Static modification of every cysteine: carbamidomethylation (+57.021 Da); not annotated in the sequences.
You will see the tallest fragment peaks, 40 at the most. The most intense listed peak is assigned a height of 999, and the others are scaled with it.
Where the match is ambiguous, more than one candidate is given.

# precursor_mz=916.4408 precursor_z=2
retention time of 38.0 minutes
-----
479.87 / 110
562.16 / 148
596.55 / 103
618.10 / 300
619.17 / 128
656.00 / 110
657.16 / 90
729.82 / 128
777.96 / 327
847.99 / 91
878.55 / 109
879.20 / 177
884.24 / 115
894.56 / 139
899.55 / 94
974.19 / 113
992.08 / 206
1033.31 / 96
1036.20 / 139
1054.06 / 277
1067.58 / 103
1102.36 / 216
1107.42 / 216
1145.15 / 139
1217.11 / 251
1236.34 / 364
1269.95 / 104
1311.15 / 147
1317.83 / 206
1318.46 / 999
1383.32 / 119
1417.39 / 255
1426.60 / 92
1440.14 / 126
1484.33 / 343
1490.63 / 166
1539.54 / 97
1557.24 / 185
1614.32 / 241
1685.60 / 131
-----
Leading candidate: M[+15.9949]TVTFEDLTSEGMGVAK, 90%
Elemental formula: C77H126N18O29S2
Intensity explained: 37%
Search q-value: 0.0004
Protein's organism: Trichococcus patagoniensis
Precursor neutral mass: 1830.867 Da
Residues the ladder does not order: M1-V3, S10-E11, G12-V15
Peaks accounted for: 562.16 is y6, 777.96 is y8, 879.20 is y9, 974.19 is y10-H2O, 992.08 is y10, 1036.20 is b9-H2O, 1054.06 is b9, 1107.42 is y11, 1236.34 is y12, 1383.32 is y13, 1484.33 is y14, 1614.32 is b15, 1685.60 is b16

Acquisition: In terms of species, the sample is from Trichococcus patagoniensis. Sample conditions: strain: DSM 18806T; material: cells; treatment: growth at 0 °C; extract: French press lysate, in-gel tryptic digest; fraction: gel slice b. Digest: trypsin. Run on LTQ Orbitrap, fragmented with CID. Low-resolution MS/MS; allow 0.5 m/z on fragment masses.